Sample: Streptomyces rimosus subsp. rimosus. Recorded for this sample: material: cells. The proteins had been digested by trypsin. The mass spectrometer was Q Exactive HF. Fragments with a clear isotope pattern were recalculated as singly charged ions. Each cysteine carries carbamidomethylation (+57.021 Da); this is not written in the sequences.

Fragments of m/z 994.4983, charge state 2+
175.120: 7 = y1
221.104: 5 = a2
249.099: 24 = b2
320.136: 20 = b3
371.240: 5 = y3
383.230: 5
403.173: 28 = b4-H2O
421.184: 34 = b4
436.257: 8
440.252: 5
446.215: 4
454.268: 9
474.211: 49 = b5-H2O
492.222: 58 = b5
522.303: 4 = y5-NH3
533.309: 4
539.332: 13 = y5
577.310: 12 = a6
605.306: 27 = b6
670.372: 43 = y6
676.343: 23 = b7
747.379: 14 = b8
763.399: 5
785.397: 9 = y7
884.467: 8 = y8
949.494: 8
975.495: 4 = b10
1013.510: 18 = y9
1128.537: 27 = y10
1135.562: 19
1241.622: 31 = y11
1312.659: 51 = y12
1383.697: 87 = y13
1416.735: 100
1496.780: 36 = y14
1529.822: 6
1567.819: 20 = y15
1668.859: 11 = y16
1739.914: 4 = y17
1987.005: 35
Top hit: [Gln->pyro-Glu]-QHATAIAALDEVDMPAPVR
How sure: very high
Molecular formula: C86H138N24O28S
Mass error: -0.6 ppm
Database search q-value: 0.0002
Protein: (2E,6E)-farnesyl diphosphate synthase (SRIMR7_05800, A0ABY3YV57)
Measured neutral mass: 1986.982 Da